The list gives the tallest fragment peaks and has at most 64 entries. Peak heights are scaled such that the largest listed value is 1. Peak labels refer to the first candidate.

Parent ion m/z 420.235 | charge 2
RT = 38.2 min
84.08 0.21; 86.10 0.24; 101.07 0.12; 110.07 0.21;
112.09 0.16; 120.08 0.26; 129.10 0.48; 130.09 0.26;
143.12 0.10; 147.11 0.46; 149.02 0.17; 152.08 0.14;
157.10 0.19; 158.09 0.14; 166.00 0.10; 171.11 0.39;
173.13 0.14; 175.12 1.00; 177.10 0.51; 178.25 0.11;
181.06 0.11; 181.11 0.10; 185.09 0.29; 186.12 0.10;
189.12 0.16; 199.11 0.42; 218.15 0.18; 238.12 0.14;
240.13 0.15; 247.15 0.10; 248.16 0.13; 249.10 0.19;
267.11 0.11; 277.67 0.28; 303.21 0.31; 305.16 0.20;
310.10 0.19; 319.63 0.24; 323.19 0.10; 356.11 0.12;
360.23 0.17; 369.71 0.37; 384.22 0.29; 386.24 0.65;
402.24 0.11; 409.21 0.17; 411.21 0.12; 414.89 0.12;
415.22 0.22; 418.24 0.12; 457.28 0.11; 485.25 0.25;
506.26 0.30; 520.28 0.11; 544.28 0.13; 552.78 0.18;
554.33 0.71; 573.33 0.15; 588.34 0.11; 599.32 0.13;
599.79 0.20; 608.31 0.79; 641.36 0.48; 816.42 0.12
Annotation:
- y1 +K, 147.11
- y2 +A, 218.15
- y4 +PA, 386.24
- y5 +A, 457.28
- y6 +P, 554.33
- y6^2+, 277.67
- y7 +S, 641.36
- y8^2+ +P, 369.71
- b2 +TP, 199.11
- y1-H2O, 129.10
- y1-NH3, 130.09
- a2, 171.11
- internal APA, 240.13
- imm. K-NH3, 84.08
Putative IDs:
- TPSPAPAAK, 99%
Modifications: none
Elemental formula: C37H62N10O12
Share of listed intensity explained: 34%
Bonds covered: 7 of 8
Precursor neutral mass: 838.455 Da
Residues whose order the peaks leave open: P6-A7

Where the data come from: Sample conditions: organism: Saccharomyces cerevisiae. The sample was digested using trypsin. Which fragmentation method? HCD.